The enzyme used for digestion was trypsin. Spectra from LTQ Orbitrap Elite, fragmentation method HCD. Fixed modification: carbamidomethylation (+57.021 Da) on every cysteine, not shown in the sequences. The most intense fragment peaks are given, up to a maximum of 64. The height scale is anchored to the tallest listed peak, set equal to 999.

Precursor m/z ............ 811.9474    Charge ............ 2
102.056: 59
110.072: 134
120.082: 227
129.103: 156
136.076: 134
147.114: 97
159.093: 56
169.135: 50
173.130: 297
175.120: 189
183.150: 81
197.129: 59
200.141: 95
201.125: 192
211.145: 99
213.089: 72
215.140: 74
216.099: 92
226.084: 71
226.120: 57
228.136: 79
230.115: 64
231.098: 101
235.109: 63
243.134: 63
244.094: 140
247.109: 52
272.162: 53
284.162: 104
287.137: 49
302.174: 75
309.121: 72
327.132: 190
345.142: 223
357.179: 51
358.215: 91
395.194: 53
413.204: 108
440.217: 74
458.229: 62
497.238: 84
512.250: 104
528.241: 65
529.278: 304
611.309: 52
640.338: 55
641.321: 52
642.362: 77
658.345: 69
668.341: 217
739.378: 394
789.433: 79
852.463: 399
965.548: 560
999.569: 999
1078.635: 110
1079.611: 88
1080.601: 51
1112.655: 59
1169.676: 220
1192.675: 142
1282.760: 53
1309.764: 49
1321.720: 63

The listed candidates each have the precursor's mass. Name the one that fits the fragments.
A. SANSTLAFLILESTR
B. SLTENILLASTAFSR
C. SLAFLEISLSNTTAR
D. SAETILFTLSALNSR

Answer: B

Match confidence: 0.99
Fragment ions: 102.056 is imm. E, 120.082 is imm. F, 173.130 is a2+, 175.120 is y1+, 201.125 is b2+, 272.162 is internal LAS, 284.162 is b3-H2O+, 302.174 is b3+, 327.132 is internal TEN-H2O, 345.142 is internal TEN, 357.179 is internal ENI, 413.204 is b4-H2O+, 458.229 is internal LTEN, 640.338 is b6-H2O+, 641.321 is b6-NH3+, 658.345 is b6+, 668.341 is y6+, 739.378 is y7+, 852.463 is y8+, 965.548 is y9+, 1078.635 is y10+, 1192.675 is y11+, 1321.720 is y12+